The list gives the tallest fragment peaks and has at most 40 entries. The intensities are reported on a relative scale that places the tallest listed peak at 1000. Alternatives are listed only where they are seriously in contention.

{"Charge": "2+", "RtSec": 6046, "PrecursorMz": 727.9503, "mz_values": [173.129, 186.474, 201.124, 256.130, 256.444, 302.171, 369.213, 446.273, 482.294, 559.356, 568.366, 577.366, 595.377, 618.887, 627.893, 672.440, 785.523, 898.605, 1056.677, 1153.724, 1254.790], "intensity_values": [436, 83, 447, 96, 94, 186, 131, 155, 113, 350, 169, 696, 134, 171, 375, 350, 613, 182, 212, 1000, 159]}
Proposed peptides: {"SITPGTILIILTGR": "secure"}
Modified residues: none; Intensity explained: 97%; Cleavages seen: 8 of 13; Protein match: Large ribosomal subunit protein eL6 (RPL6, Q02878); Taxon: Homo sapiens; Measured neutral mass: 1453.886 Da
Ions assigned:
  446.273 y4
  559.356 y5
  672.440 y6
  785.523 y7
  898.605 y8
  1056.677 y10
  1153.724 y11
  577.366 y11^2+
  1254.790 y12
  627.893 y12^2+
  201.124 b2
  302.171 b3
  568.366 y11-H2O^2+
  618.887 y12-H2O^2+
  173.129 a2
  256.130 int(TPG)
  369.213 int(ITPG)
  482.294 int(PGTIL)
  595.377 int(PGTILI)

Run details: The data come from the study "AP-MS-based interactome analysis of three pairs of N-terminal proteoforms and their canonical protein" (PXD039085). Source species: Homo sapiens. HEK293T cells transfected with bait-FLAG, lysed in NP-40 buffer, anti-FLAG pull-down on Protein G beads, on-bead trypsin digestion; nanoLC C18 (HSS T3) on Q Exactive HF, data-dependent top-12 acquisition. Sample details: strain: HEK293T; material: cells (anti-FLAG pull-down from lysate); treatment: bait PAIP1-FLAG canonical (full-length). Proteins were digested with trypsin. Peptides were fragmented with HCD and the spectra were recorded on Q Exactive HF.